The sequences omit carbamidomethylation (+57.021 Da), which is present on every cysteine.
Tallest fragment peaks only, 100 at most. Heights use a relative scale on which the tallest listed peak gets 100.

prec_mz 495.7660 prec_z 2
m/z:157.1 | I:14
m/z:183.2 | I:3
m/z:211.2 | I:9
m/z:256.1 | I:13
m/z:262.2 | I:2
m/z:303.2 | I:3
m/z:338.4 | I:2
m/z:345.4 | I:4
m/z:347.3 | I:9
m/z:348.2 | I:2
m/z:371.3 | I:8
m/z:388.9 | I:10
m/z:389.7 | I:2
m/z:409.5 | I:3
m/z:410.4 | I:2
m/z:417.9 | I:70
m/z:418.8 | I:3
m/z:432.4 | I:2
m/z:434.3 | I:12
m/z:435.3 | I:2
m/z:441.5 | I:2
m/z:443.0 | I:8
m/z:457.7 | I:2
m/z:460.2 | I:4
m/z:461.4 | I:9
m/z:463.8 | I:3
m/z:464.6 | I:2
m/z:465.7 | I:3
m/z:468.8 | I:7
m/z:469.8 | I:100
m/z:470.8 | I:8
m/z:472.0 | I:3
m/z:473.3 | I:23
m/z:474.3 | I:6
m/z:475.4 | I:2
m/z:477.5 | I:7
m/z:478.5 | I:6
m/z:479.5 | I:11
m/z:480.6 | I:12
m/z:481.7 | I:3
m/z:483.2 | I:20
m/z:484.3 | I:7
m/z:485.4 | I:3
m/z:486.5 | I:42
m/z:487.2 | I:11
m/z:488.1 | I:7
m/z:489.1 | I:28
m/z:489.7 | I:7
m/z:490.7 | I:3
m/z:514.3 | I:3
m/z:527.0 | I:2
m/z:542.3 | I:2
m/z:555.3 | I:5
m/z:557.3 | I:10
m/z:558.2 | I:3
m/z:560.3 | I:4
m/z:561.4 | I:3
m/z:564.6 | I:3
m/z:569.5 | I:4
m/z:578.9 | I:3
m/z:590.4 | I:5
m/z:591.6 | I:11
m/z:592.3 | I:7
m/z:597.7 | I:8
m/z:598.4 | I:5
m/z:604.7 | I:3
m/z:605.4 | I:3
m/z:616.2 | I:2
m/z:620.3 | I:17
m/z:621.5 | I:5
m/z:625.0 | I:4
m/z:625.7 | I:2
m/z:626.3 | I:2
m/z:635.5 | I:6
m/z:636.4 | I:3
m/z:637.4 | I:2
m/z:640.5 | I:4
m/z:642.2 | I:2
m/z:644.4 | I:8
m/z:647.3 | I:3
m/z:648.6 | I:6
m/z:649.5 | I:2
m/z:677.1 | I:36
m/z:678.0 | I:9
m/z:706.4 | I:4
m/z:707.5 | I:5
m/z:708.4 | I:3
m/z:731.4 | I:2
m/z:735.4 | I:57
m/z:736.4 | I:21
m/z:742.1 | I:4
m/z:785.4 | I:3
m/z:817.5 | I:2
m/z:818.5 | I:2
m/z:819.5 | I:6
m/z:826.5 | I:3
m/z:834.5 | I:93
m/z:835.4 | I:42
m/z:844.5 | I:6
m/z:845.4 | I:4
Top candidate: GVVDWSSIK, probability 0.99
PTMs: none
Molecular formula: C45H71N11O14
Calculated monoisotopic mass: 989.5182 Da
Matched intensity: 44%
Marked peaks: b2 157.1, b3 256.1, y3 347.3, y7^2 417.9, y4 434.3, y4 13C 435.3, p-18^2 486.5, b5 557.3, b5 13C 558.2, y5 620.3, y5 13C 621.5, b6-18 626.3, b6 644.4, b7 731.4, y6 735.4, y6 13C 736.4, b8-18 826.5, y7 834.5, y7 13C 835.4, b8 844.5, b8 13C 845.4

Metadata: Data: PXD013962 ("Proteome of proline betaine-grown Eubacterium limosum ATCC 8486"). Taxonomy: Eubacterium limosum. Sample conditions: strain: ATCC 8486; material: cells; medium: defined medium with 50 mM proline betaine; treatment: growth substrate proline betaine. The proteins underwent trypsin digestion. Spectra were acquired on Orbitrap Fusion. Expect fragment mass errors of up to 0.5 m/z.